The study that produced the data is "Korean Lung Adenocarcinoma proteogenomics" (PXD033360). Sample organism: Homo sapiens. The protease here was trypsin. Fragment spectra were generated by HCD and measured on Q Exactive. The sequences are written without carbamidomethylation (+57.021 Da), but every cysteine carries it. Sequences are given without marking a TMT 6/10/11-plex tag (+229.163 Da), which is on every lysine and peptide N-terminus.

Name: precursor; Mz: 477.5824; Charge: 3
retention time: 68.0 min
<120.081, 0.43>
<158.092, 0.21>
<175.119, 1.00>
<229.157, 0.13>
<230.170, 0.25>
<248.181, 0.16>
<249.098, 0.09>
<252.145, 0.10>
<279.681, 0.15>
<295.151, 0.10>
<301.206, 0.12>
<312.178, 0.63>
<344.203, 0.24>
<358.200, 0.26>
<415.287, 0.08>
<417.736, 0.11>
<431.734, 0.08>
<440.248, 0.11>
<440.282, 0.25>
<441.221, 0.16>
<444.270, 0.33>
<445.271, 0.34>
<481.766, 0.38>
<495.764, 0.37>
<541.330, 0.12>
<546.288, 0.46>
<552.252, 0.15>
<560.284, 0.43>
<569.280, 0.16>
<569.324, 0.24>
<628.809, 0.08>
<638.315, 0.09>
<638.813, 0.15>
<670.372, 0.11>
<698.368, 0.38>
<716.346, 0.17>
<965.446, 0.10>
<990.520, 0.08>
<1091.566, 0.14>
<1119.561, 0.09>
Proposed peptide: AREEFQEHR
Certainty: high
Molecular formula: C58[13C]4H96N19[15N]O19
Mass error: -0.8 ppm
Cleavages seen: 7 of 8
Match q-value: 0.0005
Protein match: tRNA (adenine(58)-N(1))-methyltransferase catalytic subunit TRMT61A (TRMT61A, Q96FX7)
Protein's organism: Homo sapiens
Order not shown by the fragments: none
Peak identities: immonium F (120.081) | y1-NH3 (158.092) | y1 (175.119) | b2 2+ (229.157) | tag ion (230.170) | y2-NH3 (295.151) | b1 (301.206) | y2 (312.178) | b4 2+ (358.200) | b5 2+ (431.734) | b2-NH3 (440.282) | y3 (441.221) | b6 2+ (495.764) | y4-NH3 (552.252) | b7 2+ (560.284) | y4 (569.280) | b3-NH3 (569.324) | b8 2+ (628.809) | b4-NH3 (698.368) | y5 (716.346) | b6 (990.520) | a7 (1091.566) | b7 (1119.561)